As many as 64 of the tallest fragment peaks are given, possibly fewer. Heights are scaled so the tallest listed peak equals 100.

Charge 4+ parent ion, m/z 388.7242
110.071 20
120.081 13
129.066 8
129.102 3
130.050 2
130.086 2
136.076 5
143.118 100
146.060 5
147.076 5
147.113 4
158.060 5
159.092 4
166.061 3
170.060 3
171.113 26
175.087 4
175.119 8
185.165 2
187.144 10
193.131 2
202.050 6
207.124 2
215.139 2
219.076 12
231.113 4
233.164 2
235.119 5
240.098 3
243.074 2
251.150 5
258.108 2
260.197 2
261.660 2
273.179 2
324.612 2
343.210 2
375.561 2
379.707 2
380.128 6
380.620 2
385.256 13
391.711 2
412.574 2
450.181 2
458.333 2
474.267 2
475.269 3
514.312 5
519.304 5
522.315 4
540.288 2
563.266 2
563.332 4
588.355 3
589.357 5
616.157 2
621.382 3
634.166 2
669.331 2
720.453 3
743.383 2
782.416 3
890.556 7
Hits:
1. GLEQPHGLVVHPLR: 0.99
Modifications: none
Elemental formula: C70H114N22O18
Error: -0.3 ppm
Share of listed intensity explained: 55%
Taxon: Bos taurus
Measured neutral mass: 1550.868 Da
Peptide ends: one end was not made by the enzyme
Assignments: a2 143.118, b2 171.113, H immonium 110.071, y3 385.256, y1 175.119, y8 890.556, y9 2+ 514.312, int(PH) 235.119, y4 522.315, y5 621.382, int(EQ-H2O) 240.098, y6 720.453, y10 3+ 375.561, y3 2+ 193.131, y9 3+ 343.210, y4 2+ 261.660, int(EQ) 258.108, int(PH-CO) 207.124

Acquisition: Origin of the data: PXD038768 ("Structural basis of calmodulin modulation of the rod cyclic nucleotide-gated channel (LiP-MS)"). Species sampled: Bos taurus. Protease for the digest: trypsin. Data were collected with HCD fragmentation on Orbitrap Exploris 480.